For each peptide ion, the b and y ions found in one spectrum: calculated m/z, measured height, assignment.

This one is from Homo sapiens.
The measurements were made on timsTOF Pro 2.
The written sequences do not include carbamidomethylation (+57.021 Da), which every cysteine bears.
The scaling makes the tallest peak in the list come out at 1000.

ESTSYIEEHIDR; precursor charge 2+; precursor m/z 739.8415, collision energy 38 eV
318.130	562 <b3+>,
403.230	329 <y3+>,
405.162	466 <b4+>,
540.289	1000 <y4+>,
568.225	370 <b5+>,
669.331	603 <y5+>,
798.374	411 <y6+>,
810.352	370 <b7+>,
911.458	575 <y7+>,
1074.521	726 <y8+>,
1161.553	315 <y9+>,
1262.601	835 <y10+>

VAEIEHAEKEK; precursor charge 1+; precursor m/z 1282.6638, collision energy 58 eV
542.282	849 <b5+>,
604.330	356 <y5+>,
741.389	137 <y6+>,
750.378	151 <b7+>,
879.421	562 <b8+>,
983.516	151 <y8+>,
1007.516	1000 <b9+>,
1136.558	178 <b10+>

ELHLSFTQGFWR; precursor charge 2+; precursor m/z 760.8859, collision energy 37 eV
380.193	343 <b3+>,
493.277	1000 <b4+>,
508.267	571 <y3+>,
565.288	628 <y4+>,
580.309	872 <b5+>,
693.347	143 <y5+>,
941.463	329 <y7+>,
1028.495	628 <y8+>,
1141.579	157 <y9+>,
1160.573	343 <b10+>

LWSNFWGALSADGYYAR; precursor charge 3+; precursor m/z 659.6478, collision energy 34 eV
300.171	939 <b2+>,
387.203	551 <b3+>,
572.283	286 <y4+>,
629.304	245 <y5+>,
744.331	1000 <y6+>,
902.400	775 <y8+>,
1329.622	469 <y12+>

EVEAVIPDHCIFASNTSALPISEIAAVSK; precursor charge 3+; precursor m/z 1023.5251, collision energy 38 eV
234.145	220 <y2+>,
333.213	194 <y3+>,
358.161	289 <b3+>,
404.250	328 <y4+>,
429.198	349 <b4+>,
475.287	99 <y5+>,
507.795	271 <y10++>,
528.266	409 <b5+>,
564.337	129 <y11++>,
575.763	241 <b10++>,
588.372	237 <y6+>,
641.350	358 <b6+>,
643.372	112 <y13++>,
693.896	246 <y14++>,
705.840	396 <b12++>,
717.414	147 <y7+>,
738.403	91 <b7+>,
741.358	194 <b13++>,
784.874	237 <b14++>,
804.446	52 <y8+>,
892.420	194 <b16++>,
903.486	375 <y18++>,
917.530	91 <y9+>,
935.936	263 <b17++>,
971.454	358 <b18++>,
1014.583	1000 <y10+>,
1027.996	409 <b19++>,
1127.667	422 <y11+>,
1198.704	155 <y12+>,
1214.612	366 <y23++>,
1271.155	159 <y24++>,
1285.736	198 <y13+>,
1320.689	259 <y25++>,
1368.681	86 <b26++>,
1386.784	43 <y14+>,
1410.672	43 <b12+>,
1418.215	52 <b27++>,
1420.729	228 <y27++>,
1481.709	194 <b13+>,
1568.741	52 <b14+>,
1587.859	47 <y16+>,
1682.784	86 <b15+>

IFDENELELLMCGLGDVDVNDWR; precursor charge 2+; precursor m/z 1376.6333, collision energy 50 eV
590.268	516 <y4+>,
619.272	379 <b5+>,
689.337	116 <y5+>,
748.315	316 <b6+>,
804.363	389 <y6+>,
990.441	232 <b8+>,
1075.480	537 <y9+>,
1103.526	284 <b9+>,
1188.564	1000 <y10+>,
1216.610	516 <b10+>,
1245.586	105 <y11+>,
1347.650	263 <b11+>,
1405.616	158 <y12+>,
1536.657	126 <y13+>

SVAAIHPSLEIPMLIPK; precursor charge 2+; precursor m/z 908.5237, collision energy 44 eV
244.166	1000 <y2+>,
258.145	653 <b3+>,
329.182	674 <b4+>,
357.250	674 <y3+>,
442.266	442 <b5+>,
470.334	305 <y4+>,
579.325	1000 <b6+>,
601.374	242 <y5+>,
698.427	116 <y6+>,
1005.536	642 <b10+>,
1118.620	232 <b11+>,
1140.670	674 <y10+>,
1215.673	484 <b12+>,
1237.722	358 <y11+>,
1346.714	116 <b13+>,
1374.781	631 <y12+>,
1459.798	137 <b14+>,
1572.882	432 <b15+>

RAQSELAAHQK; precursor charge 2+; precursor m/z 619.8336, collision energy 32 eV
412.230	208 <y3+>,
572.279	887 <b5+>,
685.363	1000 <b6+>,
827.437	472 <b8+>,
964.496	453 <b9+>

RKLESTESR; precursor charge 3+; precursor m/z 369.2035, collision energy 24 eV
262.151	1000 <y2+>,
285.203	571 <b2+>,
391.194	299 <y3+>,
398.287	273 <b3+>,
492.241	545 <y4+>,
579.273	130 <y5+>

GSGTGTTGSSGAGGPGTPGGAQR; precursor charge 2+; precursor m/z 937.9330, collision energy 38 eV
303.178	1000 <y2+>,
374.215	149 <y3+>,
431.236	143 <y4+>,
488.258	298 <y5+>,
562.247	339 <b7+>,
585.310	702 <y6+>,
686.358	125 <y7+>,
706.300	417 <b9+>,
743.379	363 <y8+>,
793.332	125 <b10+>,
840.432	60 <y9+>,
897.454	173 <y10+>,
921.391	107 <b12+>,
954.475	315 <y11+>,
978.412	411 <b13+>,
1025.512	190 <y12+>,
1035.434	185 <b14+>,
1082.534	315 <y13+>,
1169.566	315 <y14+>,
1189.508	60 <b16+>,
1256.598	60 <y15+>,
1290.556	327 <b17+>,
1313.619	202 <y16+>,
1414.667	155 <y17+>,
1572.688	60 <b21+>

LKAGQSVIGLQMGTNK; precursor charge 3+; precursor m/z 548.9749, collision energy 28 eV
242.186	152 <b2+>,
261.156	51 <y2+>,
339.666	355 <y6++>,
362.203	325 <y3+>,
396.208	183 <y7++>,
419.225	665 <y4+>,
481.260	320 <y9++>,
484.300	264 <b10++>,
498.303	51 <b5+>,
548.330	274 <b11++>,
550.265	1000 <y5+>,
585.336	634 <b6+>,
613.850	51 <b12++>,
678.324	376 <y6+>,
684.404	406 <b7+>,
791.408	66 <y7+>,
797.488	381 <b8+>,
848.429	477 <y8+>,
854.509	178 <b9+>,
961.514	310 <y9+>,
967.594	350 <b10+>,
1060.582	51 <y10+>,
1095.652	71 <b11+>,
1226.693	61 <b12+>

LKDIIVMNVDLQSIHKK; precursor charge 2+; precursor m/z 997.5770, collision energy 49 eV
357.213	271 <b3+>,
412.267	1000 <y3+>,
470.297	917 <b4+>,
583.381	706 <b5+>,
612.383	612 <y5+>,
682.450	847 <b6+>,
813.490	529 <b7+>,
853.525	494 <y7+>,
968.552	635 <y8+>,
1026.602	294 <b9+>,
1067.621	518 <y9+>,
1141.629	118 <b10+>,
1181.664	271 <y10+>,
1312.704	624 <y11+>,
1411.773	271 <y12+>,
1524.857	259 <y13+>,
1637.941	424 <y14+>

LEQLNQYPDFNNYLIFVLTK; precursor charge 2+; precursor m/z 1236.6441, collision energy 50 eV
243.134	115 <b2+>,
248.160	86 <y2+>,
361.245	1000 <y3+>,
371.193	521 <b3+>,
460.313	426 <y4+>,
484.277	320 <b4+>,
598.320	373 <b5+>,
607.381	611 <y5+>,
720.465	221 <y6+>,
726.378	779 <b6+>,
833.549	664 <y7+>,
889.441	738 <b7+>,
986.494	193 <b8+>,
996.613	188 <y8+>,
1101.521	119 <b9+>,
1110.656	180 <y9+>,
1224.699	139 <y10+>,
1248.589	201 <b10+>,
1362.632	410 <b11+>,
1371.767	107 <y11+>,
1476.675	205 <b12+>,
1486.794	148 <y12+>,
1583.847	537 <y13+>,
1639.739	213 <b13+>